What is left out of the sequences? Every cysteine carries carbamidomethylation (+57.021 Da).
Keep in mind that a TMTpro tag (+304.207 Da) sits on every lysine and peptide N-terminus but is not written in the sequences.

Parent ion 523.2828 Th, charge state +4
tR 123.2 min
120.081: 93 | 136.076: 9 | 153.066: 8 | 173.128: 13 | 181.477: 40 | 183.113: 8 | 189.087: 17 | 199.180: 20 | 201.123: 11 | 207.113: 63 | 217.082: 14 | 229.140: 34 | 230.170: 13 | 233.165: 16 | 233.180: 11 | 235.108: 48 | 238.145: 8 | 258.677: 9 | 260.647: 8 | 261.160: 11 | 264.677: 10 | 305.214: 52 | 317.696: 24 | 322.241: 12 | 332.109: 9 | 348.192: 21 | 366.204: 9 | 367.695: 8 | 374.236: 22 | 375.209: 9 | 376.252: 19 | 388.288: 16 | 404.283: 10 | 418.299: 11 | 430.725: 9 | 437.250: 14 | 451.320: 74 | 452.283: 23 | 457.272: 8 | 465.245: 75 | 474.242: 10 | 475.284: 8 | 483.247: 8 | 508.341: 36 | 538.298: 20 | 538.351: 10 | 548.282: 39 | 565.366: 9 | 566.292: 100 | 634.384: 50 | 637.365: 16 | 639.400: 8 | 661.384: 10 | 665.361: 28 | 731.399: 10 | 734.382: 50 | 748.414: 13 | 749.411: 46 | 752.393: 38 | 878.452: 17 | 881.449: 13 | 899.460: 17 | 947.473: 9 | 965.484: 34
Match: CTVSFLLSEDGS(-18.01)GK, 0.85
Modifications: dehydration on S12
Molecular formula: C79[13C]14H150N18[15N]4O29S
Monoisotopic mass: 2089.1011 Da
Explained intensity: 76%
Bonds covered: 11 of 13
Precursor neutral mass: 2089.102 Da
Residues the ladder does not order: G11-S12
What each peak is: 451.320 [y1], 508.341 [y2], 634.384 [y4], 317.696 [y4(2+)], 749.411 [y5], 375.209 [y5(2+)], 878.452 [y6], 965.484 [y7], 483.247 [y7(2+)], 465.245 [b1], 566.292 [b2], 665.361 [b3], 752.393 [b4], 899.460 [b5], 731.399 [y5-18], 366.204 [y5-18(2+)], 430.725 [y6-18(2+)], 947.473 [y7-18], 474.242 [y7-18(2+)], 548.282 [b2-18], 734.382 [b4-18], 881.449 [b5-18], 437.250 [a1], 538.298 [a2], 637.365 [a3], 173.128 [int TV-28], 183.113 [int TV-18], 189.087 [int SE-28], 201.123 [int TV], 207.113 [int SF-28], 217.082 [int SE], 233.165 [int FL-28], 235.108 [int SF], 261.160 [int FL], 332.109 [int SED], 348.192 [int SFL], 120.081 [imm. F], 305.214 [whole tag]

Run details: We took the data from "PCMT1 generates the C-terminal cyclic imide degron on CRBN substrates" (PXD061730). Organisms in this study: Homo sapiens and Mus musculus. Sample details: run type: fraction series; material: hippocampus; tmt channels: wild type and Crbn knockout mice (4 each); fraction: 14. Digestion was done with trypsin. Mass spectrometer Orbitrap Eclipse, fragmentation HCD.